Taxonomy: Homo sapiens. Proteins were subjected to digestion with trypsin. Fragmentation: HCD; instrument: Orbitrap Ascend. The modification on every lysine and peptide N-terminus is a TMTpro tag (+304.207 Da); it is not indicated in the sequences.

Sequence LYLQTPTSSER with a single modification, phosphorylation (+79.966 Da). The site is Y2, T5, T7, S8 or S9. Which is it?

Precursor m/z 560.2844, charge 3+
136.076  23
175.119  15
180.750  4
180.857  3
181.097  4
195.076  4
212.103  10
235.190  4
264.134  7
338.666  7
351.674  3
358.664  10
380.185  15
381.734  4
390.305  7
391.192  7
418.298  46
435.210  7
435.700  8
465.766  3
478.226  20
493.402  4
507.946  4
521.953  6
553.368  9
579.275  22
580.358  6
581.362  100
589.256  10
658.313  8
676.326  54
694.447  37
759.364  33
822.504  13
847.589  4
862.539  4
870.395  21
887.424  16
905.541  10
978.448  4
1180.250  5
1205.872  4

Site = T5; peptide = LYLQT[Phospho]PTSSER. ion(s): y6++ at 338.666, y5+ at 579.275 and y6+ at 676.326 | fits: T5 | does not fit: T7. Localization to T5 is in line with b2+ at 581.362, b3+ at 694.447 and b4+ at 822.504; localization to Y2 is not. y4+ at 478.226, y5+ at 579.275 and y6+ at 676.326: consistent with T5, not with S8.

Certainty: high, 99%
Fragment assignments:
581.362,b2+
676.326,y6+
418.298,b1+
694.447,b3+
759.364,y7-H3PO4+
136.076,imm(Y)
579.275,y5+
478.226,y4+
887.424,y8-H3PO4+
175.119,y1+
380.185,y7-H3PO4++
822.504,b4+
905.541,b5-H3PO4+
553.368,a2+
658.313,y6-H2O+
390.305,a1+
338.666,y6++
391.192,y3+